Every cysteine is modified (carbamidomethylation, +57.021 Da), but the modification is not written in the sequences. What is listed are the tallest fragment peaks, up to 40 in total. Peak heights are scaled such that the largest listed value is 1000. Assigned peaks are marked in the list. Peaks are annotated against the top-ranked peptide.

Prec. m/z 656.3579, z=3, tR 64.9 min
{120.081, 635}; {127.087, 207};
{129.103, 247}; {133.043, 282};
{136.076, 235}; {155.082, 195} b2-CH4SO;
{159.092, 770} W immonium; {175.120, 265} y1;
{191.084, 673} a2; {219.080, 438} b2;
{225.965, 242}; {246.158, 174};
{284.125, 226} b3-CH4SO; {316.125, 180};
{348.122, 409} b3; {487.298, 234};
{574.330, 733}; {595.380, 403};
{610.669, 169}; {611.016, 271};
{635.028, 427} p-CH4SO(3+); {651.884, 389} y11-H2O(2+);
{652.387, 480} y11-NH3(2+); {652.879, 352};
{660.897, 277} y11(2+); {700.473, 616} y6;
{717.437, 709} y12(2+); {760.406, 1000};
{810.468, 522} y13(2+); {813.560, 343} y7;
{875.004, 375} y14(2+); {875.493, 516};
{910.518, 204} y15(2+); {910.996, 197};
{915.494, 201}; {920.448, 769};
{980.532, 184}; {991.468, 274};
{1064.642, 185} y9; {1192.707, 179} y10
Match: M[Oxidation]AEWIQQNHILSIVLR
Estimated confidence: 99%
Close rivals: none in contention
Mods: oxidation on M1
Calculated monoisotopic mass: 1966.0459 Da
Precursor mass error: +3.1 ppm
Share of listed intensity explained: 51%
Bonds covered: 10 of 15
Measured neutral mass: 1966.052 Da

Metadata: The sample was taken from Scophthalmus maximus. Recorded for this sample: material: liver lipid droplets; time: 48 hours post-injection; treatment: PBS injection (control). The digesting enzyme was trypsin. For these measurements the instrument was Q Exactive HF and fragmentation was done by HCD.